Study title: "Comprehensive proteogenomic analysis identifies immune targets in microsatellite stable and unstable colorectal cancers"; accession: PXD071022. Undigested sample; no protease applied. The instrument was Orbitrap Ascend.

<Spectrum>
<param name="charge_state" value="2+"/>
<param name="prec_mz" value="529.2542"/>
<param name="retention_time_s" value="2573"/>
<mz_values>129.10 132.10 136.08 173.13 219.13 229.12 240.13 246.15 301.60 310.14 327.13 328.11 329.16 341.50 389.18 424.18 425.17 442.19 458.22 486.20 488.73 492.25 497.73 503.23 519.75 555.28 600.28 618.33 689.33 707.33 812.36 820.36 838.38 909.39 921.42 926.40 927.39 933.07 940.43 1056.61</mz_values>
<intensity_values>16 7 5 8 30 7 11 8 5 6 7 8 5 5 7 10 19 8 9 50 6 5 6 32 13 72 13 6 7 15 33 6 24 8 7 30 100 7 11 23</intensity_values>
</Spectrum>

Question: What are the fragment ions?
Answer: 132.10 (y1) | 229.12 (y2-17) | 240.13 (b2-18) | 246.15 (y2) | 310.14 (internal PPD) | 327.13 (internal PDN) | 389.18 (b3) | 424.18 (internal NPPD) | 458.22 (y4) | 486.20 (b4-17) | 503.23 (b4) | 555.28 (y5) | 600.28 (b5) | 812.36 (b7) | 909.39 (b8-17) | 926.40 (b8)

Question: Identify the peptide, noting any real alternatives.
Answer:
  KEMNPPDNI, probability 99%

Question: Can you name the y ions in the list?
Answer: y1, y2, y4 and y5.

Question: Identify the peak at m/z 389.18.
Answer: m/z 389.18 corresponds to b3, i.e. the first 3 residues (KEM), charge 1+.

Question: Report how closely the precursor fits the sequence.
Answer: Error +2.7 ppm vs. calculated m/z 529.2528.